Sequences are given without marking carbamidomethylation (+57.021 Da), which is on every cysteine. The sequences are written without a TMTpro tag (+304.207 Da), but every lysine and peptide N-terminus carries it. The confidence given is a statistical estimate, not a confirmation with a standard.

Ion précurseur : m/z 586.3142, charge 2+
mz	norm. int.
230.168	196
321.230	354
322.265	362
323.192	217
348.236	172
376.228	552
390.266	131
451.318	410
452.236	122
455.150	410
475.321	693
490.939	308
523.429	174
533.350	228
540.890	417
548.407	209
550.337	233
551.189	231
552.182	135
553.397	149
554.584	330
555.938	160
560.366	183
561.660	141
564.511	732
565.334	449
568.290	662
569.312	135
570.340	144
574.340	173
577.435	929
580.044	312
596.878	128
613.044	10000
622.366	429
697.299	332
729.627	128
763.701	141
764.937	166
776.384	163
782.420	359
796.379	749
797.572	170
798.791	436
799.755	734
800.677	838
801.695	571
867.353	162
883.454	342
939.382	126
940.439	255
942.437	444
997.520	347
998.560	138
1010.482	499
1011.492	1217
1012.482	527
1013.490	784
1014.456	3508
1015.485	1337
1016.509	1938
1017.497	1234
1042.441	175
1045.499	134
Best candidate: AVFCTGGR
Confidence: strong, 90%
Modifications: only the fixed ones; Chemical formula: C44[13C]7H83N13[15N]2O14S; Theoretical neutral mass: 1170.6140 Da; Cleavages seen: 6 of 7; Organism: Homo sapiens; Order taken from the database: none
Peak annotations: {"y7": 796.379, "b2": 475.321, "b3": 622.366, "b4": 782.420, "b7": 997.520, "b5": 883.454, "y6": 697.299}

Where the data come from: Sample origin: Homo sapiens. Sample details: strain: HEK293; material: streptavidin pulldown of cell lysate; extract: biotinylated proteins (BASU proximity labelling, streptavidin enrichment); mixed conditions: ZIKV sfRNA-BoxB or control RNA motif, Zika virus or mock infection. The digest was prepared with trypsin. These are CID spectra acquired on Q Exactive HF.